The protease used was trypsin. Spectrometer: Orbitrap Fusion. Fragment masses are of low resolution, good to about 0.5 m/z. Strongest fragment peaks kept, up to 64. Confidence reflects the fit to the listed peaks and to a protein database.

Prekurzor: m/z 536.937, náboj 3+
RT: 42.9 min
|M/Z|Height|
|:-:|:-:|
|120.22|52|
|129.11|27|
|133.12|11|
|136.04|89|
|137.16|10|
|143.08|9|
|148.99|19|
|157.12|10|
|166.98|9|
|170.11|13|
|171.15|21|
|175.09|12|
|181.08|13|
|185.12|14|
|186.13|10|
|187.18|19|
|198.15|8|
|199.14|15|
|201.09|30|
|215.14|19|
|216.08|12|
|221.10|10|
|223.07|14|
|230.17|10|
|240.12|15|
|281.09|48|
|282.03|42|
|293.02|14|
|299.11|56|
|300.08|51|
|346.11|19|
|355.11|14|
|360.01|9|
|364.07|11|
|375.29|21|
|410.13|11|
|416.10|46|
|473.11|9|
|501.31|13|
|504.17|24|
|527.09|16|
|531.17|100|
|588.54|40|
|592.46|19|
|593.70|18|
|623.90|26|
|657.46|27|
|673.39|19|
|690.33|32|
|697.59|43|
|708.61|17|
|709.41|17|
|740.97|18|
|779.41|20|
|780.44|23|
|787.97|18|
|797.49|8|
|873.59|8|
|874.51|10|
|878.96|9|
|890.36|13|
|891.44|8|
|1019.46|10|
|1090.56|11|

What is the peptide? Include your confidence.
1) QSFATIRDEADLSR (prob. 99%)

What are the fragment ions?
531.17 → precursor-H2O+++
120.22 → imm F
281.09 → y5++
416.10 → b4-H2O or y11+++
697.59 → y12++
588.54 → y10++
690.33 → y6
623.90 → y11++
375.29 → y3
673.39 → y6-NH3
346.11 → b3-NH3 or y6++
740.97 → y13++
199.14 → b2-NH3
175.09 → y1
157.12 → y1-H2O
198.15 → b2-H2O

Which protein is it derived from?
Precorrin-8X methylmutase (MSMEG_3872, A0QZ25), residues 14 to 27.

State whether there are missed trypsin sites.
The sequence shows 1: after R7.

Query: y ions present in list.
y1, y3, y5, y6, y10, y11, y12 and y13.

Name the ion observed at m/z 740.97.
m/z 740.97 is due to y13++, that is, the last 13 residues (SFATIRDEADLSR), charge 2+.